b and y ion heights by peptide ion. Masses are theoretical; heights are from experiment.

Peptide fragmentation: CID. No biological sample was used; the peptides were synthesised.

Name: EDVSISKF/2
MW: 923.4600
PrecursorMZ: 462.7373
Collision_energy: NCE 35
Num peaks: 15
166.086 43 y1
245.077 9 b2
294.181 18 y2
340.703 6 y6^2
344.145 5 b3
380.198 30 b7^2
381.213 100 y3
398.216 10 y7^2
431.177 11 b4
494.297 18 y4
544.261 3 b5
581.329 30 y5
631.293 9 b6
680.398 6 y6
759.388 24 b7

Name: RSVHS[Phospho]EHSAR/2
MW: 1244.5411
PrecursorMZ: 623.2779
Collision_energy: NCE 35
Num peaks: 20
175.119 3 y1
244.140 16 b2
324.137 2 b5^2
333.188 1 y3
343.209 28 b3
388.658 23 b6^2
452.177 4 y7^2
457.187 3 b7^2
470.247 3 y4
480.268 3 b4
500.703 34 b8^2
536.222 44 b9^2
545.227 100 y9^2
599.290 8 y5
647.266 5 b5
913.368 2 b7
1000.400 6 b8
1002.415 1 y8
1071.437 11 b9
1089.447 9 y9

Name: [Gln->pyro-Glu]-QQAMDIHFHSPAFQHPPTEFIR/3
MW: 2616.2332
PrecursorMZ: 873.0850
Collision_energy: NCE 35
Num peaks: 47
311.135 7 b3
381.711 2 y6^2
404.176 2 b7^2
430.237 11 y7^2
435.271 5 y3
442.175 3 b4
498.767 6 y8^2
546.240 1 b9^2
557.202 12 b5
564.314 2 y4
589.756 2 b10^2
636.330 3 y10^2
638.282 2 b11^2
665.362 5 y5
670.286 2 b6
671.849 4 y11^2
673.801 12 b12^2
720.375 23 y12^2
747.335 9 b13^2
762.414 16 y6
763.891 19 y13^2
807.345 16 b7
811.364 22 b14^2
832.421 27 y14^2
859.467 100 y7
879.894 2 b15^2
905.955 26 y15^2
928.420 4 b16^2
954.414 12 b8
974.484 28 y16^2
976.947 1 b17^2
996.526 17 y8
1031.026 7 y17^2
1088.540 8 y18^2
1091.473 16 b9
1124.585 3 y9
1165.526 4 b20^2
1178.505 11 b10
1222.068 7 b21^2
1271.653 2 y10
1342.690 1 y11
1346.595 3 b12
1439.743 3 y12
1493.663 4 b13
1526.775 1 y13
1621.722 8 b14
1758.781 3 b15

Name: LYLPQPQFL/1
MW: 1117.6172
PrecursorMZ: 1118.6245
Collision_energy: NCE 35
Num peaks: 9
487.292 3 b4
504.282 50 y4
615.350 10 b5
632.340 1 y5
712.403 5 b6
729.393 100 y6
840.461 6 b7
842.477 23 y7
987.530 30 b8

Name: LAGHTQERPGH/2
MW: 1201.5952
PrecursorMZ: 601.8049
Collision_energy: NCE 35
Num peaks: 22
213.098 5 y2
242.150 2 b3
298.151 2 y5^2
304.661 2 b6^2
310.151 30 y3
369.182 4 b7^2
379.209 25 b4
466.252 24 y4
480.257 27 b5
481.234 36 y8^2
495.759 7 b9^2
509.744 88 y9^2
524.270 97 b10^2
545.263 29 y10^2
595.295 14 y5
608.315 11 b6
723.353 29 y6
737.358 22 b7
824.401 100 y7
893.459 64 b8
1018.481 9 y9
1047.533 18 b10

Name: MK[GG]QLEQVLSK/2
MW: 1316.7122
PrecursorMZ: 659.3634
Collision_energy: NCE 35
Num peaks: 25
234.145 20 y2
287.682 3 y5^2
347.229 27 y3
372.689 3 b5^2
374.186 36 b2
408.745 1 y7^2
436.718 6 b6^2
446.297 24 y4
472.774 9 y8^2
486.253 7 b7^2
502.244 83 b3
542.795 56 b8^2
574.356 31 y5
586.311 9 b9^2
593.843 51 y9^2
615.328 25 b4
703.398 42 y6
744.371 21 b5
816.483 59 y7
872.429 15 b6
944.541 100 y8
971.498 28 b7
1084.582 43 b8
1171.614 14 b9
1186.679 2 y9

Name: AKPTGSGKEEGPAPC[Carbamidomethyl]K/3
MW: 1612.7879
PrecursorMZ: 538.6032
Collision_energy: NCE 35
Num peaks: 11
200.139 9 b2
404.196 3 y3
493.251 3 b10^2
521.762 2 b11^2
572.286 2 y5
605.807 1 b13^2
608.785 2 y12^2
629.308 3 y6
659.309 3 y13^2
707.835 100 y14^2
734.348 1 b15^2

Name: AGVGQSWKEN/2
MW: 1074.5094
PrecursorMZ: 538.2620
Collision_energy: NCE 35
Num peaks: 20
228.134 17 b3
262.103 8 y2
285.156 11 b4
332.158 1 y5^2
390.198 53 y3
396.188 38 y6^2
407.714 3 b8^2
413.214 33 b5
424.698 8 y7^2
472.235 17 b9^2
474.233 58 y8^2
500.246 20 b6
502.743 32 y9^2
576.278 50 y4
663.310 100 y5
686.326 15 b7
791.368 24 y6
814.421 29 b8
848.390 76 y7
943.463 37 b9

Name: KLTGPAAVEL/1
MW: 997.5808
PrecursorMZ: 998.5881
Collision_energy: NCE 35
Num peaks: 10
343.234 1 b3
497.308 21 b5
568.345 10 b6
599.340 15 y6
639.382 36 b7
656.361 17 y7
738.451 100 b8
757.409 17 y8
867.493 87 b9
870.493 17 y9

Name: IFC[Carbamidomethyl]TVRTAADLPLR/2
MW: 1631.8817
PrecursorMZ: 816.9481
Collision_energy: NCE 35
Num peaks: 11
385.256 3 y3
498.340 79 y4
613.367 1 y5
684.404 1 y6
755.441 2 y7
760.406 2 y13^2
777.408 3 b6
856.489 4 y8
1135.556 100 b10
1248.641 6 b11
1458.777 2 b13

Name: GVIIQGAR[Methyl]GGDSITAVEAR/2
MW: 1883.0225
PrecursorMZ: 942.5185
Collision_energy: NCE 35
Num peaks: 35
270.181 1 b3
375.199 2 y3
383.265 1 b4
474.267 2 y4
509.762 2 y10^2
511.324 1 b5
545.304 3 y5
568.345 1 b6
623.331 1 y12^2
639.382 3 b7
646.352 5 y6
670.370 2 b14^2
687.360 3 y14^2
751.390 1 y15^2
759.436 3 y7
807.932 3 y16^2
809.499 7 b8
819.944 1 b17^2
846.468 100 y8
855.463 1 b18^2
864.474 2 y17^2
866.521 2 b9
923.542 2 b10
961.495 1 y9
1018.516 4 y10
1038.569 94 b11
1075.538 24 y11
1125.601 3 b12
1238.685 5 b13
1339.733 2 b14
1410.770 4 b15
1509.838 6 b16
1638.881 26 b17
1709.918 6 b18
1727.940 2 y17

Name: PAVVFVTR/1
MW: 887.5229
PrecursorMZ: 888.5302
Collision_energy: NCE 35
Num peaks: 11
268.166 25 b3
276.167 3 y2
367.234 43 b4
375.235 7 y3
514.302 100 b5
522.303 16 y4
613.371 45 b6
621.372 9 y5
714.419 16 b7
720.440 7 y6
791.477 8 y7

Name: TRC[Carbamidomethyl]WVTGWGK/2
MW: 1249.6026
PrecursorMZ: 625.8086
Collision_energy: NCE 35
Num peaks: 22
204.134 28 y2
258.156 9 b2
390.214 25 y3
402.695 8 b6^2
417.219 2 y7^2
418.187 9 b3
431.205 3 b7^2
447.235 50 y4
497.234 4 y8^2
524.245 6 b8^2
548.283 77 y5
552.756 41 b9^2
575.285 9 y9^2
604.266 62 b4
647.351 19 y6
703.334 85 b5
804.382 51 b6
833.430 13 y7
861.404 59 b7
993.461 24 y8
1047.483 100 b8
1104.504 49 b9